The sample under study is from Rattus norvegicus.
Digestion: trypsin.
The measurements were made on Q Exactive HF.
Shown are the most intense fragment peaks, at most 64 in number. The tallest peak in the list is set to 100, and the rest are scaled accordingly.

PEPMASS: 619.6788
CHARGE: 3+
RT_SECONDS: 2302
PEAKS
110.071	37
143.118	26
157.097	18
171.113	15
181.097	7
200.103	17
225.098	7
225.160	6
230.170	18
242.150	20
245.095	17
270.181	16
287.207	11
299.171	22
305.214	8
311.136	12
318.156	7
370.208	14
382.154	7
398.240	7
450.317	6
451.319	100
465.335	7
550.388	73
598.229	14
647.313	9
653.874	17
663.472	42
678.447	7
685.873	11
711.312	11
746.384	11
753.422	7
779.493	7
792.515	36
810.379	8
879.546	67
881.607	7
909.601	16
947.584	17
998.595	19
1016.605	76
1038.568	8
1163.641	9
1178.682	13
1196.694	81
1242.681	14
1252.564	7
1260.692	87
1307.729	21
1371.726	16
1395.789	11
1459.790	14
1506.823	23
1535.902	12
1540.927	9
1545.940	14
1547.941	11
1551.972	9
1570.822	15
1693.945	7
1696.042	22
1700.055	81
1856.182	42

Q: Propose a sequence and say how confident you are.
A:
1) VGLQAQPM[Oxidation]HSELVK[TMTpro], strong, 85%
2) VGLQAQP[Oxidation]MHSELVK[TMTpro], very weak, 10%

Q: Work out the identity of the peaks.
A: 451.32 y1, 550.39 y2, 663.47 y3, 792.52 y4, 879.55 y5, 1016.61 y6, 1163.64 y7, 1260.69 y8, 1459.79 y10, 157.10 b2, 270.18 b3, 398.24 b4, 998.60 y6-H2O, 1196.69 y8-CH4SO, 1242.68 y8-H2O, 1371.73 y9-NH3, 685.87 y9-H2O^2+, 1395.79 y10-CH4SO, 1570.82 y11-NH3, 1693.95 y13-CH4SO, 143.12 internal GL-CO, 171.11 internal GL, 200.10 internal QA, 225.10 internal HS, 242.15 internal LQ, 245.10 internal PM[Oxidation], 299.17 internal GLQ, 370.21 internal GLQA, 382.15 internal PM[Oxidation]H, 598.23 internal PM[Oxidation]HSE, 711.31 internal PM[Oxidation]HSEL, 110.07 immonium H, 305.21 intact tag

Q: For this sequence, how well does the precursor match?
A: The theoretical m/z is 619.6790, which gives an error of -0.3 ppm.